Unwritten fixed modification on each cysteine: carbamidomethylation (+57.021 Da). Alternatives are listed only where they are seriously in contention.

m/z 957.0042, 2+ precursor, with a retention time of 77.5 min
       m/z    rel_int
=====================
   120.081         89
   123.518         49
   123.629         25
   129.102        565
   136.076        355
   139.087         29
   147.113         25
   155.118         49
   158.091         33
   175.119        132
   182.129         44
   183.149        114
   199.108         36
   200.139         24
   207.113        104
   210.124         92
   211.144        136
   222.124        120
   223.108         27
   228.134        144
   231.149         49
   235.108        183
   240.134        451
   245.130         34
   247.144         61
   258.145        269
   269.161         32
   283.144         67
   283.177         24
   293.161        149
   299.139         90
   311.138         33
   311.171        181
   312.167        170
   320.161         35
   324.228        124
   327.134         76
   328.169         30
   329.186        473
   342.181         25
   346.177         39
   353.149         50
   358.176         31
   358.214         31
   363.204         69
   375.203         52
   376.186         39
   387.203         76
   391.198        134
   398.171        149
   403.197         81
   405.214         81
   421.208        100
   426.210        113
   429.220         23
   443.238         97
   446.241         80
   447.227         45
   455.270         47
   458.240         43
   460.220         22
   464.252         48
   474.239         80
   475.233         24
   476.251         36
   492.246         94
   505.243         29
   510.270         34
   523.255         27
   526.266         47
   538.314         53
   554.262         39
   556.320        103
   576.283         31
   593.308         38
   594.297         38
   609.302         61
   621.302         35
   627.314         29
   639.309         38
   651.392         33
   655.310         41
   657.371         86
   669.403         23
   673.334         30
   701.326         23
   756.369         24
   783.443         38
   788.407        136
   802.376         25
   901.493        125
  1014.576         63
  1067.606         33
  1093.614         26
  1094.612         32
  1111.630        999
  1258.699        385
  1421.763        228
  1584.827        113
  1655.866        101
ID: EKAYYFPIIMTLNPGR - 99%
Modified residues: none; Error: +1.1 ppm; Matched intensity: 69%; Backbone bonds with an ion: 13 of 15; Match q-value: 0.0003; Source protein: LysM domain protein (TDE_0018, Q73RR7); Species: Treponema denticola; Precursor neutral mass: 1911.994 Da; Order not shown by the fragments: E1-K2, P14-G15
Peaks accounted for: y10 = 1111.630 | b3 = 329.186 | b2-18 = 240.134 | y11 = 1258.699 | immonium Y = 136.076 | b2 = 258.145 | y12 = 1421.763 | internal AY = 235.108 | b3-18 = 311.171 | y3-17 = 312.167 | internal AYY = 398.171 | internal LN = 228.134 | y7 = 788.407 | internal PI = 211.144 | y1 = 175.119 | y8 = 901.493 | internal PII = 324.228 | internal PI-28 = 183.149 | y4-17 = 426.210 | b13 = 1584.827 | internal AY-28 = 207.113 | y5 = 556.320 | y14 = 1655.866 | y4 = 443.238 | b4 = 492.246 | internal YY-28 = 299.139 | immonium F = 120.081 | y6 = 657.371 | b4-18 = 474.239 | internal YY = 327.134 | internal KAY = 363.204 | internal YF-28 = 283.144 | y9 = 1014.576 | a4 = 464.252 | internal KAYY = 526.266 | internal PIIM = 455.270 | b5 = 655.310 | internal IMT = 346.177 | internal FP = 245.130 | y1-17 = 158.091 | internal YF = 311.138 | y10-17 = 1094.612 | internal FPI = 358.214 | internal IMT-18 = 328.169 | a5 = 627.314 | y10-18 = 1093.614 | b6 = 802.376 | internal KA = 200.139 | internal PIIMTL = 669.403 | internal MTLN = 460.220

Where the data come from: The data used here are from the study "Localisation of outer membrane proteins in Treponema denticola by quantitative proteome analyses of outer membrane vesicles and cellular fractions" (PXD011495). The sample under study is from Treponema denticola ATCC 35405. Sample details: strain: ATCC 35405. Proteins were digested with trypsin. Acquired on Q Exactive with HCD.